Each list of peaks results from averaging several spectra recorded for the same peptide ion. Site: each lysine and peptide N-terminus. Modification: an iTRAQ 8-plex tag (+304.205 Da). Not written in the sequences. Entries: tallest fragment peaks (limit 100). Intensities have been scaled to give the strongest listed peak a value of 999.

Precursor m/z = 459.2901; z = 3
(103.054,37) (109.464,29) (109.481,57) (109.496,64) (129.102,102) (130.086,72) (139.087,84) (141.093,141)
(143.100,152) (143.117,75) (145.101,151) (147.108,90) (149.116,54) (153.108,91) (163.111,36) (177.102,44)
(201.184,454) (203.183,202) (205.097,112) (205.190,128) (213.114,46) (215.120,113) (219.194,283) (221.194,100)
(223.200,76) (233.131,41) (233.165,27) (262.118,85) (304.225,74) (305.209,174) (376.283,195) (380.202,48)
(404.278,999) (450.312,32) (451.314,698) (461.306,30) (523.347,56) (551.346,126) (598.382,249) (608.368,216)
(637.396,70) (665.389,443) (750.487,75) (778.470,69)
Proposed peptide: VFGGLFK (very high)
PTMs: only the fixed ones
Calculated mass: 1374.8485 Da
Explained intensity: 56%
Bonds covered: 6 of 6
From protein: Protein PLASTID TRANSCRIPTIONALLY ACTIVE 16, chloroplastic (PTAC16, Q9STF2)
Position in protein: 495-501
Organism: Arabidopsis thaliana
Stretches of unproven order: none
Peak annotations: {"y1 +K": 451.314, "y2 +F": 598.382, "b1 +V": 404.278, "b2 +F": 551.346, "b3 +G": 608.368, "b4 +G": 665.389, "b5 +L": 778.470, "y4-H2O": 750.487, "a1": 376.283, "a2": 523.347, "a4": 637.396, "internal FG-CO": 177.102, "internal FG": 205.097, "internal FGG": 262.118, "cleaved tag": 305.209}

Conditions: The origin of the sample is Arabidopsis thaliana. Note that fragmentation was by HCD.